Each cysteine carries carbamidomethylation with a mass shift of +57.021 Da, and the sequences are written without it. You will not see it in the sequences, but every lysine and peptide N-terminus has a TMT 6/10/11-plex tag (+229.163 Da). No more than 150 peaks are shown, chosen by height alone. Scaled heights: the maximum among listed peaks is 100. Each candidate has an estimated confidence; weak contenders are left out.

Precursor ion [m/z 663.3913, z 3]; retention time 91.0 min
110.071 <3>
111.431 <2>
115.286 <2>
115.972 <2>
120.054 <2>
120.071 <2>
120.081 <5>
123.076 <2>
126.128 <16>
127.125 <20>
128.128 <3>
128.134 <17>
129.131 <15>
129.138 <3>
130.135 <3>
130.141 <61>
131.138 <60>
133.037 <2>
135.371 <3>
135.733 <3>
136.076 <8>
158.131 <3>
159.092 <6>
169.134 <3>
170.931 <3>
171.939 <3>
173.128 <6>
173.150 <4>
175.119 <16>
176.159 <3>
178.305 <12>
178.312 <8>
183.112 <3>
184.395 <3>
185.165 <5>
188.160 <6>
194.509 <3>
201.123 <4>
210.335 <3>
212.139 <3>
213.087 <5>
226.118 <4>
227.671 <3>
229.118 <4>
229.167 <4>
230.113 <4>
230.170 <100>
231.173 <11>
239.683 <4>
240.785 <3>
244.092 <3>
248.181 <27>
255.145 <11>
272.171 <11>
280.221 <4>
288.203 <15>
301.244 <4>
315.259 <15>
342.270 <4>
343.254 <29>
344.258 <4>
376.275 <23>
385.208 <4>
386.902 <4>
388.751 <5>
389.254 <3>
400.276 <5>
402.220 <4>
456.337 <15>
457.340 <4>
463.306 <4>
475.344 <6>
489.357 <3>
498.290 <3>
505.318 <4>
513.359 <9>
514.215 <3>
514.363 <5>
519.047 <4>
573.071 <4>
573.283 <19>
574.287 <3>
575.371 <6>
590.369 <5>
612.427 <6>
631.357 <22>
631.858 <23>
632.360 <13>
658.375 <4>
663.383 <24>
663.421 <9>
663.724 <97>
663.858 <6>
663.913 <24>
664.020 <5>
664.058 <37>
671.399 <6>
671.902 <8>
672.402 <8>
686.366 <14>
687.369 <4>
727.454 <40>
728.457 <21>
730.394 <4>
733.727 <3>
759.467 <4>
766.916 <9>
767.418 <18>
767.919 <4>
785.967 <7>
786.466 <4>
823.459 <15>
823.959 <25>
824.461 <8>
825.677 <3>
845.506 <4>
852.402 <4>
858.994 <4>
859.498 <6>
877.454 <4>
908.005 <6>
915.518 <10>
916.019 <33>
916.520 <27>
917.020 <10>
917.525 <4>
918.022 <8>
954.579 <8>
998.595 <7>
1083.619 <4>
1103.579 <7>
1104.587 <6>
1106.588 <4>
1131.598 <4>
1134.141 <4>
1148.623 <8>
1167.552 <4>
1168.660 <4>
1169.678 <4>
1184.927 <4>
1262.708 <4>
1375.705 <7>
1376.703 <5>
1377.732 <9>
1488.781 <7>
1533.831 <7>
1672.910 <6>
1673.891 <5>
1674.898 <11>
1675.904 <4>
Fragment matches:
imm F 120.081
reporter 126.128
reporter 127.125
reporter 128.128
reporter 128.134
reporter 129.131
reporter 129.138
reporter 130.135
reporter 130.141
reporter 131.138
y1 175.119
whole tag 230.170
whole tag M+1 231.173
y2-17 255.145
y2 272.171
a1 315.259
b1 343.254
b1 M+1 344.258
int IGVD 385.208
y4(2+) 388.751
y4(2+) M+1 389.254
b2 456.337
b2 M+1 457.340
b3 513.359
b3 M+1 514.363
b4 612.427
y8(2+) 631.357
y8(2+) M+1 631.858
y8(2+) M+2 632.360
b5 727.454
b5 M+1 728.457
int NEEK 730.394
y4-17 759.467
y11(2+) 766.916
y12(2+) 823.459
y12(2+) M+1 823.959
y12(2+) M+2 824.461
b11(2+) 858.994
b11(2+) M+1 859.498
b7 954.579
b8 1083.619
y7-17 1131.598
y7 1148.623
Peptide call: IIGVDINEEKFPR [0.99]
Modifications: only the fixed ones | Formula: C85[13C]8H152N20[15N]2O25 | Mass error: +0.6 ppm | Intensity explained: 45% | Cleavages seen: 11 of 12 | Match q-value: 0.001 | Observed mass: 1987.152 Da | Stretches of unproven order: K10-F11

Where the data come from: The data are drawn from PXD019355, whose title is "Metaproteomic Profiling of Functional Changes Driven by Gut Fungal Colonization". Taxonomy: Mus musculus. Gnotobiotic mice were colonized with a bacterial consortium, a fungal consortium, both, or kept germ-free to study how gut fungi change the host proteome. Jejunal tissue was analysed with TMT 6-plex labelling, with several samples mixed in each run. Protein cleavage by trypsin. Acquisition details: instrument Orbitrap Fusion Lumos, fragmentation HCD.